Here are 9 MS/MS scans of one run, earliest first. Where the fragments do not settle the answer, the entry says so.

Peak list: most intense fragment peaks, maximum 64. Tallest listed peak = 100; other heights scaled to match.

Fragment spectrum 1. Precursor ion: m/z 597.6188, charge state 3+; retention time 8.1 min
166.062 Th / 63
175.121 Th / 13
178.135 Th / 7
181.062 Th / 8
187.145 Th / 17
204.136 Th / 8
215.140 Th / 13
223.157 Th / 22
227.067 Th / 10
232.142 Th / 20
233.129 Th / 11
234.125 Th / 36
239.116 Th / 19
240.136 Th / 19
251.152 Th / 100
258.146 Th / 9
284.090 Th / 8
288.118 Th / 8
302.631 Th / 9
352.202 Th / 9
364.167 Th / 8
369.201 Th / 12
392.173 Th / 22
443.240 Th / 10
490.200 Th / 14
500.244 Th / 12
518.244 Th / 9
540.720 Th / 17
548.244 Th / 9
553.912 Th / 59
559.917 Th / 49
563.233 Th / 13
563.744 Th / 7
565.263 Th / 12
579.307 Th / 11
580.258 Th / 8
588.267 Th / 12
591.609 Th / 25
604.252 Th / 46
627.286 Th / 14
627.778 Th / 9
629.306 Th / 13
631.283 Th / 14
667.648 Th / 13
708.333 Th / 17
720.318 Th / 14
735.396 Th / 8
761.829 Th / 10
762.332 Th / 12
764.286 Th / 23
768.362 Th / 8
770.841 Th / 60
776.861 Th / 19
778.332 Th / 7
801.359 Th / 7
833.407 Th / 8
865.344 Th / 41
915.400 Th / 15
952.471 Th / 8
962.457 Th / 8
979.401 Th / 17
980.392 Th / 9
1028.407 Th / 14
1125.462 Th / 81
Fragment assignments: {"y1": 175.12, "a2": 223.16, "b2": 251.15, "int(TGE)": 288.12, "b3": 352.20, "y13^3": 559.92, "y8^2": 563.23, "p-H2O^3": 591.61, "y9^2": 627.29, "y11^2": 720.32, "y12-H2O^2": 761.83, "y12-NH3^2": 762.33, "y12^2": 770.84, "y7": 1028.41, "y8": 1125.46}
Likeliest peptide: IHTGEKPFEC[Carbamidomethyl]KEC[Carbamidomethyl]R
Match probability: 0.55
Other possibilities: IHTGEKPYVC[Carbamidomethyl]NQC[Carbamidomethyl]GK 0.05
The fragments do not clearly separate these candidates.

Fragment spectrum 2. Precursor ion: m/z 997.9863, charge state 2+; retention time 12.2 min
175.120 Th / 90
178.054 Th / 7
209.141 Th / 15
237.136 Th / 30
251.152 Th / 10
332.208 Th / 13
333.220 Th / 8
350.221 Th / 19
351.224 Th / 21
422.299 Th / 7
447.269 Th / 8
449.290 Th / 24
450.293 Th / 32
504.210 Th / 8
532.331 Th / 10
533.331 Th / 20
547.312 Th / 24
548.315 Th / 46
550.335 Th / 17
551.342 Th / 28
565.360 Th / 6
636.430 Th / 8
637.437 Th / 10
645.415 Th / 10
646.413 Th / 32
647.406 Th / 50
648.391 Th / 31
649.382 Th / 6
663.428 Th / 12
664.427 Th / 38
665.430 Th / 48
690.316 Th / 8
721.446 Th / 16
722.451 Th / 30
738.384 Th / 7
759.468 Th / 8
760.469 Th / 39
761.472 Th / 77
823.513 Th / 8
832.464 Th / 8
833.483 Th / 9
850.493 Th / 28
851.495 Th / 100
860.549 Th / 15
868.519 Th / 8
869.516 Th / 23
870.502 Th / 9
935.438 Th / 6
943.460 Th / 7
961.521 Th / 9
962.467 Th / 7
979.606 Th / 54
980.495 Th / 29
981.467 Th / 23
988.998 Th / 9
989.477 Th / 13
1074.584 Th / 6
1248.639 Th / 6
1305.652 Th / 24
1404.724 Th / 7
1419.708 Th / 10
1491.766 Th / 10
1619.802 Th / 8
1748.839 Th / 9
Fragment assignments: {"y1": 175.12, "b4": 504.21, "b6": 690.32, "y7": 832.46, "p-H2O^2": 989.00, "p-NH3^2": 989.48, "y9": 1074.58, "y10": 1248.64, "y11": 1305.65, "y12": 1404.72, "y13": 1491.77}
Likeliest peptide: KMEDSVGC[Propionamide]LETAEEVKR
Match probability: 0.40

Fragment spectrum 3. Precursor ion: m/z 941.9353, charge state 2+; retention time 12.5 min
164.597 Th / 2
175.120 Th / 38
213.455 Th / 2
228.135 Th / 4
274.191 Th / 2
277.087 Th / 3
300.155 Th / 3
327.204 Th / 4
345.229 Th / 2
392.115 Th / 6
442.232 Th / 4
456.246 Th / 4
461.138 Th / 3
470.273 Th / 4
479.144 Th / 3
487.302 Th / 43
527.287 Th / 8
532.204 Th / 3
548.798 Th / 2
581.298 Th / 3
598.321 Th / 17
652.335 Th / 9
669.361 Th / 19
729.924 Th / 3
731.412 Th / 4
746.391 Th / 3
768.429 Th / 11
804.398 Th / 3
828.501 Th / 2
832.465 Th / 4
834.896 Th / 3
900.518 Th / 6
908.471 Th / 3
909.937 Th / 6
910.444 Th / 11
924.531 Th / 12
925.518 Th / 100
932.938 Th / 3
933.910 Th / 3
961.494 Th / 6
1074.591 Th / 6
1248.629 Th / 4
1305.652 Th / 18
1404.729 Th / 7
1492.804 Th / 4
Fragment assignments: {"y1": 175.12, "b2": 277.09, "b3": 392.12, "b4-H2O": 461.14, "b4": 479.14, "y6": 731.41, "y13^2": 746.39, "y7": 832.47, "p-CH4SO^2": 909.94, "p-CH4SO^2 13C": 910.44, "p-H2O^2": 932.94, "y8": 961.49, "y9": 1074.59, "y10": 1248.63, "y11": 1305.65, "y12": 1404.73}
Likeliest peptide: M[Oxidation]EDSVGC[Propionamide]LETAEEVKR
Match probability: 0.90

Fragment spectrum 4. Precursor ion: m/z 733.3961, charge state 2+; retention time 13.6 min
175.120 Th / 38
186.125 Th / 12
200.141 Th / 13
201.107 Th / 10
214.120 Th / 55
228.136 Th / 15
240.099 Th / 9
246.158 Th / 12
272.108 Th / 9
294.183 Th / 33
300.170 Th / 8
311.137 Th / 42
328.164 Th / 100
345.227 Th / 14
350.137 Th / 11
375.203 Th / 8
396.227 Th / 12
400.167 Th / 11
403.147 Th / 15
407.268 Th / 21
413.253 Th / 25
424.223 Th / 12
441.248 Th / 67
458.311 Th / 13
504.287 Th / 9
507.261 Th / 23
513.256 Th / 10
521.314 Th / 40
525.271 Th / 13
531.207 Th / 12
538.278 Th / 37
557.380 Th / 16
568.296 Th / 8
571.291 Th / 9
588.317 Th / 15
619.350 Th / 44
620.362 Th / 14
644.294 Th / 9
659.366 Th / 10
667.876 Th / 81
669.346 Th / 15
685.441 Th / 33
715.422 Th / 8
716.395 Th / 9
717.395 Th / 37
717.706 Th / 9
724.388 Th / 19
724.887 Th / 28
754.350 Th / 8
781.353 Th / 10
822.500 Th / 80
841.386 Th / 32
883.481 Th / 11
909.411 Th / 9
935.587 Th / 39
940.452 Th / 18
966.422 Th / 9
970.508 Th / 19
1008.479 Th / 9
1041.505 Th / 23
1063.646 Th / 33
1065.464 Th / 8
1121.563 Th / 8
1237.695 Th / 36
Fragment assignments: {"y1": 175.12, "int(QV-CO)": 200.14, "a2": 201.11, "int(QV)": 228.14, "y2": 246.16, "int(PC[Propionamide])": 272.11, "y3": 345.23, "int(PC[Propionamide]Q)": 400.17, "b3": 403.15, "y4": 458.31, "int(PC[Propionamide]QL)": 513.26, "b4": 531.21, "y5": 557.38, "y10^2": 619.35, "b5": 644.29, "y11-NH3^2": 659.37, "y11^2": 667.88, "y6": 685.44, "p-H2O^2": 724.39, "p-NH3^2": 724.89, "b6": 781.35, "y7": 822.50, "b7": 909.41, "y8": 935.59, "b8": 1008.48, "y9": 1063.65, "b9": 1121.56, "y10": 1237.70}
Likeliest peptide: MPC[Propionamide]QLHQVIVAR
Match probability: 0.90

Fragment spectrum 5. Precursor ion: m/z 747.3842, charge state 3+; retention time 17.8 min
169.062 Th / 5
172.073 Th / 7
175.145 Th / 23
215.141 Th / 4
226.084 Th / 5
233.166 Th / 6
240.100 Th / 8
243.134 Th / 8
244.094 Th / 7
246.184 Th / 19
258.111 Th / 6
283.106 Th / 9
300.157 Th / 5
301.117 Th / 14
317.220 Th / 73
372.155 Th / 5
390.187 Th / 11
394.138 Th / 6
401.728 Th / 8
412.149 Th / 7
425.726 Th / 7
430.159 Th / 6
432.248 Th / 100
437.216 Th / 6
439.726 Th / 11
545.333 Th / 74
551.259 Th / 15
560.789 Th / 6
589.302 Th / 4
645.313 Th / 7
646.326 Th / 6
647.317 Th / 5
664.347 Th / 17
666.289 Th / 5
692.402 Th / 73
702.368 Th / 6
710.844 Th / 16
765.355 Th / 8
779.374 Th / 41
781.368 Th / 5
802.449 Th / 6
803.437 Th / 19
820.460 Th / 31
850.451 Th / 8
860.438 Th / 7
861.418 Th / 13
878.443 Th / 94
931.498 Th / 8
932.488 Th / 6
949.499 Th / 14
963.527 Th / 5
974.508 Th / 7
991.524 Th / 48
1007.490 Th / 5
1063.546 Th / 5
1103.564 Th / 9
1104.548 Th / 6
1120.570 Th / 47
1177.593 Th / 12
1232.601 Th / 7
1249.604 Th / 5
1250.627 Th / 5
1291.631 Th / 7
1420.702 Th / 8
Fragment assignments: no assignments
Likeliest peptide: unassigned

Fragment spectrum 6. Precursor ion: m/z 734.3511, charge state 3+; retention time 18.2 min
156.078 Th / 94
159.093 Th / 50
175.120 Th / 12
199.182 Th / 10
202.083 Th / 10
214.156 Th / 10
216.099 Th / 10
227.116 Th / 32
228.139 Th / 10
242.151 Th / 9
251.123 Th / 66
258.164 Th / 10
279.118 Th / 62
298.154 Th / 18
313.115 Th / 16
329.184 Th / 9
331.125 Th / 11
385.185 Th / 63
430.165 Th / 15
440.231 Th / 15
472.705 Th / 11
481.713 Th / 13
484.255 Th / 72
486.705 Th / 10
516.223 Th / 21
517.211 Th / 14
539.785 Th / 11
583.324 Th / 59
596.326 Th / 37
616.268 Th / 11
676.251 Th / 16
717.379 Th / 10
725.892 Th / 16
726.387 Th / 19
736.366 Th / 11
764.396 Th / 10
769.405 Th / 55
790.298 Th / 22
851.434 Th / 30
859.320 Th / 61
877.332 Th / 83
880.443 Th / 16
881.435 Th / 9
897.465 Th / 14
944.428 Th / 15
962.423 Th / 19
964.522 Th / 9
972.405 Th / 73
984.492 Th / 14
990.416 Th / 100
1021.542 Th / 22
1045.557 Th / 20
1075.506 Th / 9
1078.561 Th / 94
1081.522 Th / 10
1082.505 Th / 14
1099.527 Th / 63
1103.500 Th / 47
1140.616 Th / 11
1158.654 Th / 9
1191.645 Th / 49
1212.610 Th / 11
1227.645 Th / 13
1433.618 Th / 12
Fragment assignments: {"imm W": 159.09, "b8-NH3^2": 430.17, "y10^2": 539.79, "y6": 764.40, "y7": 851.43, "b8-NH3": 859.32, "y8": 964.52, "y9": 1021.54, "y10": 1078.56}
Likeliest peptide: N[Deamidated]EEDAGKMFVGGLSWDTSKK isolated at M+1
Match probability: 0.65

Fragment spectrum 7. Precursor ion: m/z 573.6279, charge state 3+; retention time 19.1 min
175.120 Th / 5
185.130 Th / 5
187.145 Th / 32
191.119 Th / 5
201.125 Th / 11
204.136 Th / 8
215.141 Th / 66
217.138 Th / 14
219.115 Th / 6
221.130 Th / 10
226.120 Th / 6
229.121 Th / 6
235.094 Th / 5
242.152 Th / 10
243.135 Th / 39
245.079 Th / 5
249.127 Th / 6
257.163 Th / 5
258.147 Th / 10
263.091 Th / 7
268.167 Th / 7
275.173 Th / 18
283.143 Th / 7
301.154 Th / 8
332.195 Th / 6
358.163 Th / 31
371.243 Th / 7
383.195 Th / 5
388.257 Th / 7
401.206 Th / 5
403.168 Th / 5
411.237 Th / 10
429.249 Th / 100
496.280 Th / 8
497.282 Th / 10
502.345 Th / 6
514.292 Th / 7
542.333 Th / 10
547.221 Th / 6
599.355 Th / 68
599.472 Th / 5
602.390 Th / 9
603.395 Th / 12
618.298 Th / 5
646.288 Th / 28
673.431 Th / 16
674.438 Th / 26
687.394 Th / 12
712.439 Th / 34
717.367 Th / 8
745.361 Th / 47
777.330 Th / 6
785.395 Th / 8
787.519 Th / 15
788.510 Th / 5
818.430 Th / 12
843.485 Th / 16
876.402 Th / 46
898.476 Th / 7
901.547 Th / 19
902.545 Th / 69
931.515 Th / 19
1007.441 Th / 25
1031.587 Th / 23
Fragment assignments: {"y2": 204.14, "int(PGA)": 226.12, "y3-H2O": 257.16, "b2": 258.15, "int(GLP)": 268.17, "y3": 275.17, "int(PGAG)": 283.14, "y4": 332.20, "y5": 429.25, "y6": 542.33, "b4": 547.22, "y7": 599.36, "a5": 618.30, "b5": 646.29, "y8": 712.44, "a6": 717.37, "b6": 745.36, "y9": 843.49, "b7": 876.40, "b8": 1007.44}
Likeliest peptide: KD[Methyl]C[Carbamidomethyl]EVVMMIGLPGAGK
Match probability: 0.40
Other possibilities: KDC[Carbamidomethyl]E[Methyl]VVMMIGLPGAGK 0.25; K[Methyl]DC[Carbamidomethyl]EVVMMIGLPGAGK 0.25
Localization is not certain.

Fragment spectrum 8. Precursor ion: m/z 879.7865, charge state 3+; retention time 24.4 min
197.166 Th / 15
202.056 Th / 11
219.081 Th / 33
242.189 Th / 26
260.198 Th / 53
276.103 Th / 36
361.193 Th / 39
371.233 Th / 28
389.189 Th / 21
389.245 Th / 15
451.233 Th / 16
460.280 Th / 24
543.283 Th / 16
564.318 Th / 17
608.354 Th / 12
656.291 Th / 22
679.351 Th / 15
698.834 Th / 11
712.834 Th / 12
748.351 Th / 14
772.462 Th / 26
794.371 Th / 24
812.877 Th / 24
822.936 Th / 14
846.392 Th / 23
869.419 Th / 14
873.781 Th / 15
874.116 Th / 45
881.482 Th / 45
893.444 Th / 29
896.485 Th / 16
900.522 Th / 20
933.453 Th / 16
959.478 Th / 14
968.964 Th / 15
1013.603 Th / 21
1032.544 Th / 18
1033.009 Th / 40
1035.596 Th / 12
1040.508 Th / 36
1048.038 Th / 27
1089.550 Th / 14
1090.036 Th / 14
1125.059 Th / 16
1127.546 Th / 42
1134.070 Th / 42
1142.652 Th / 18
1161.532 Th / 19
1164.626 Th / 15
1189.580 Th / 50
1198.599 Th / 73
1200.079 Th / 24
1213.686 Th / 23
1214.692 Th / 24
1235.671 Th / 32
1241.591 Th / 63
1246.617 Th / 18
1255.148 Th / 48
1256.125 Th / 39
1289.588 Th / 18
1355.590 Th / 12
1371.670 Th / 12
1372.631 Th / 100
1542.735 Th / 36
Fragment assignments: no assignments
Likeliest peptide: unidentified

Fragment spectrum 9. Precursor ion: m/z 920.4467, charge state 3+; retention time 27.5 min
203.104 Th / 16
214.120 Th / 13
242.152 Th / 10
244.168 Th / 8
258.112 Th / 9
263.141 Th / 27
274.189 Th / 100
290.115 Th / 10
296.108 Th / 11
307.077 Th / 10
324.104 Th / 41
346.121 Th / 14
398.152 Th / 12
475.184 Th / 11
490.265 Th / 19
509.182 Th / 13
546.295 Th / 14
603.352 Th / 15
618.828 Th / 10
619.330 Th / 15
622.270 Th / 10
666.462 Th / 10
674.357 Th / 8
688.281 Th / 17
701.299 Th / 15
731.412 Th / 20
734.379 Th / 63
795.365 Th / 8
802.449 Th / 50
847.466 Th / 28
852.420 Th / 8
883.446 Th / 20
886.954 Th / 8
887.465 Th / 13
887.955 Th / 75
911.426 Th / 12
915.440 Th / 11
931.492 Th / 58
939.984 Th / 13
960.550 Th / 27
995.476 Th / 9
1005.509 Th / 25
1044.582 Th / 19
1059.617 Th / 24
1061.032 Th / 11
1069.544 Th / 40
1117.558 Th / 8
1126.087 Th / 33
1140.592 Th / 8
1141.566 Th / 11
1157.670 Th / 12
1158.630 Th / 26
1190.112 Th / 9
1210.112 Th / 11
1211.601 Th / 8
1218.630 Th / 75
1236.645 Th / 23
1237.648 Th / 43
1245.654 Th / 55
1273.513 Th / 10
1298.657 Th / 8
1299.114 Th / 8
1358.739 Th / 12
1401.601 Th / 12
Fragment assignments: {"int(QL)": 242.15, "y2": 274.19, "a2": 296.11, "b2": 324.10, "int(C[Carbamidomethyl]GQ)": 346.12, "y4": 490.27, "b4": 509.18, "y5": 603.35, "b5": 622.27, "y6": 731.41, "y7": 802.45, "y15^2": 883.45, "y8": 931.49, "y16^2": 939.98, "y17^2": 1005.51, "y9": 1044.58, "y18-NH3^2": 1061.03, "y18^2": 1069.54, "y19-NH3^2": 1117.56, "y19^2": 1126.09, "y10": 1158.63, "y20^2": 1190.11, "y21-NH3^2": 1210.11, "y21^2": 1218.63, "y11": 1245.65, "y12": 1358.74, "b11": 1401.60}
Likeliest peptide: YC[Carbamidomethyl]GQLQMIQEQISNLEAQITDVR and a sodium ion in place of a proton (+21.982 Da), position not fixed by the fragments
Match probability: 0.90

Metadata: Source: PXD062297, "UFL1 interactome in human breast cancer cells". The sample material stems from Homo sapiens. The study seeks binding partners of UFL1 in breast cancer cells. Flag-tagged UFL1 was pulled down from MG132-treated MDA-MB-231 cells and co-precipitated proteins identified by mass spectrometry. Anti-Flag magnetic bead immunoprecipitation from NETN lysates, SDS-PAGE, Coomassie-stained lanes excised, in-gel trypsin digestion, peptides in 0.5% formic acid; nanoLC (EASY-nLC 1000) on Q Exactive Plus. The sample: strain: MDA-MB-231; material: cells; genotype: stable expression of Flag-UFL1; treatment: MG132; anti-Flag pull-down of Flag-UFL1; time: 6 h MG132; extract: anti-Flag immunoprecipitate, in-gel tryptic digest. Protease for the digest: trypsin. Fragmented by HCD.